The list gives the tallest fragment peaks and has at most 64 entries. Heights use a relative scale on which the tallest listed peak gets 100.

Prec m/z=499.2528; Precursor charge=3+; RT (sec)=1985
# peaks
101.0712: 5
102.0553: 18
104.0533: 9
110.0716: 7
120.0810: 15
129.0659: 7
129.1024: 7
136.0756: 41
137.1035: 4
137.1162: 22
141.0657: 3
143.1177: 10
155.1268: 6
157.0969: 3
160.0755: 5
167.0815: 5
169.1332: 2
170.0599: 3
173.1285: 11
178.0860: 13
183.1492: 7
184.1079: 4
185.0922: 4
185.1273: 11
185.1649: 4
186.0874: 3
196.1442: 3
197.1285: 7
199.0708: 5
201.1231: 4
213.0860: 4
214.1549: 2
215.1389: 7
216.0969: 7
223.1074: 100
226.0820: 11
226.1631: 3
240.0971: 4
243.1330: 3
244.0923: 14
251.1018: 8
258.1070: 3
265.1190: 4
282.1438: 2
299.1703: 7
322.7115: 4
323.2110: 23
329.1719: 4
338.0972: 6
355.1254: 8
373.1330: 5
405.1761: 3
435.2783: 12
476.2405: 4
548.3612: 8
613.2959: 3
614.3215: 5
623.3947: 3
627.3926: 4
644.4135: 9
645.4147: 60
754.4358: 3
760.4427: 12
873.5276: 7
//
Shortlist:
* SYENELDPLK[+8.0142]NR[+10.0083], confident
PTMs: a heavy SILAC label on K10 and a heavy SILAC label on R12; Formula: C51[13C]12H100N12[15N]6O23; Precursor mass error: -4.5 ppm; Explained intensity: 62%; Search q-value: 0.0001; From protein: DNA repair protein RAD50 (RAD50, Q92878); Location: 243-254; Protein's organism: Homo sapiens; Residues whose order the peaks leave open: S1-Y2, E3-E5
Matched peaks: a2 at 223.1074 | y5 at 645.4147 | immonium Y at 136.0756 | y5^2 at 323.2110 | immonium E at 102.0553 | int. EN at 244.0923 | y6 at 760.4427 | y3 at 435.2783 | int. EN-H2O at 226.0820 | y1 at 185.1273 | int. ENE-H2O at 355.1254 | y4 at 548.3612 | b2 at 251.1018 | int. EL-CO at 215.1389 | int. EN-CO at 216.0969 | y7 at 873.5276 | y2 at 299.1703 | y10-H2O^2 at 614.3215 | int. ENE at 373.1330 | int. DP-CO at 185.0922 | int. DP at 213.0860 | int. EL at 243.1330 | y2-NH3 at 282.1438

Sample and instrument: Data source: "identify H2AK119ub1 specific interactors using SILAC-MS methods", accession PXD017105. This sample is of Homo sapiens origin. Sample conditions: strain: HEK293T; material: nuclear extract pull-down; extract: mononucleosome pull-down, in-gel digest; bait: H2AK119ub1 mononucleosome and unmodified H2A mononucleosome mixed. The digesting enzyme was trypsin. Setup: Q Exactive, HCD.